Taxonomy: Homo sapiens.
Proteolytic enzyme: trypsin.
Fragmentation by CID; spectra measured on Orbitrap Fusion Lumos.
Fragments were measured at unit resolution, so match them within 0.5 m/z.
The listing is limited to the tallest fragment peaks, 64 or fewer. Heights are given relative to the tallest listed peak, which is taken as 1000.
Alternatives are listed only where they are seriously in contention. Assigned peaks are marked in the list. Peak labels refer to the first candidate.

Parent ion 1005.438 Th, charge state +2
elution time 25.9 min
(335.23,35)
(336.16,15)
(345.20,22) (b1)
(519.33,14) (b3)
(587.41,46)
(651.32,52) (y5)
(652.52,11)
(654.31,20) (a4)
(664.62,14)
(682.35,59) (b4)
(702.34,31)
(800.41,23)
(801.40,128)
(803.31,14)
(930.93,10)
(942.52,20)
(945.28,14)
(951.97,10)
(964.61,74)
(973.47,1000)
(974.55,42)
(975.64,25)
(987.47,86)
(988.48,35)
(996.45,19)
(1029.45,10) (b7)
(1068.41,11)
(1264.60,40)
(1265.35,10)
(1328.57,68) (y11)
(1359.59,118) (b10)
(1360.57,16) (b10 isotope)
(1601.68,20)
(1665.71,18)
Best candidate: [TMT6plex]-DSSYPYSQSDQSM[Oxidation]NR [probable, 90%]
PTMs: a TMT 6/10/11-plex tag on the N-terminus and oxidation on M13
Theoretical neutral mass: 2008.8635 Da
Matched intensity: 18%
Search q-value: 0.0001
Taxon: Homo sapiens
Precursor neutral mass: 2008.861 Da
Residues the ladder does not order: P5-S7, Q8-D10, Q11-R15